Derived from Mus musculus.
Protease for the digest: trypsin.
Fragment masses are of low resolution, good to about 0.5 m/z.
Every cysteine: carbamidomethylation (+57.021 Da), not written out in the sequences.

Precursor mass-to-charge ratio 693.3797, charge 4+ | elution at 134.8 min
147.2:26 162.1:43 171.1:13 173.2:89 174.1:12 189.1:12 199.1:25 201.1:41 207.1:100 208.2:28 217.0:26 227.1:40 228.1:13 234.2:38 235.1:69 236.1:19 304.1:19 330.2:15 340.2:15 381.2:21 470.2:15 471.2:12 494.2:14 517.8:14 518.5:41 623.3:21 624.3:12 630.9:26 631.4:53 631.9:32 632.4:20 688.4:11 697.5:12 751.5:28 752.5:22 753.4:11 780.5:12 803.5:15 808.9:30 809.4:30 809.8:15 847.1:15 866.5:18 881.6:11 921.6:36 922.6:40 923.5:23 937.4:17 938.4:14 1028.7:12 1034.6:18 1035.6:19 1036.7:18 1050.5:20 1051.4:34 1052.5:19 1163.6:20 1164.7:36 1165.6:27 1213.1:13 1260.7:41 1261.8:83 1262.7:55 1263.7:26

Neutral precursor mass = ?
2769.490 Da. Working: subtract the proton mass 1.00728 from the m/z, then multiply by 4.

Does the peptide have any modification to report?
No.

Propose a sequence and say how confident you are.
FSISTDYNLKDILPELGIKEIFSK
Probability correct: 0.99
Next best: n/a

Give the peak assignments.
147.2: y1
234.2: y2
381.2: y3
494.2: y4
751.5: y6
921.6: y8
1034.6: y9
517.8: y9 2+
1163.6: y10
1260.7: y11
630.9: y11 2+
808.9: y21 3+
235.1: b2
330.2: b3-H2O
207.1: a2
623.3: y5 or a6

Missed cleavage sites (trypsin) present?
2 missed, following K10 and K19.

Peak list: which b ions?
b2.